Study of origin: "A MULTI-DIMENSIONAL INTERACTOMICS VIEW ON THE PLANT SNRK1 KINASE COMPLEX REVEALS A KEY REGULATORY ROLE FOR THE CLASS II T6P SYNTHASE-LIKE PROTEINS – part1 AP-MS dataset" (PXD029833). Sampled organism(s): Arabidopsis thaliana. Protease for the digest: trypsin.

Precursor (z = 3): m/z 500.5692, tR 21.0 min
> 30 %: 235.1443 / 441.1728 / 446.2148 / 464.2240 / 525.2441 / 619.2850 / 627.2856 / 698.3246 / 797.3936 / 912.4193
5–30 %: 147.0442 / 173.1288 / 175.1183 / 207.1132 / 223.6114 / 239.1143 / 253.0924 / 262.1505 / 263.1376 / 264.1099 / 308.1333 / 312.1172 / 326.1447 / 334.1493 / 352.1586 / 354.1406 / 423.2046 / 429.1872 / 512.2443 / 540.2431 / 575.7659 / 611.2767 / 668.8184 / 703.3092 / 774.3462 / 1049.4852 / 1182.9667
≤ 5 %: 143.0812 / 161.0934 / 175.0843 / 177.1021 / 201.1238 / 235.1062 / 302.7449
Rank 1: YVSTHDVAYW[Oxidation]SR (prob. 90%)
Chemical formula: C68H94N18O21
Explained intensity: 85%
Bonds covered: 11 of 11
Protein: Probable alpha,alpha-trehalose-phosphate synthase [UDP-forming] 7 (TPS7, Q9LMI0)
Species: Arabidopsis thaliana
Precursor neutral mass: 1498.686 Da
Annotated peaks:
175.1183	y1
207.1132	int AY-CO
223.6114	y3-H2O^2+
235.1062	int AY
235.1443	a2
239.1143	int TH
253.0924	int HD
262.1505	y2
263.1376	b2
308.1333	int STH-H2O
326.1447	int STH
352.1586	b6^2+
354.1406	int THD
441.1728	int STHD
446.2148	y3-H2O
464.2240	y3
525.2441	y8^2+
575.7659	y9^2+
619.2850	y10^2+
627.2856	y4
668.8184	y11^2+
698.3246	y5
703.3092	b6
797.3936	y6
912.4193	y7
1049.4852	y8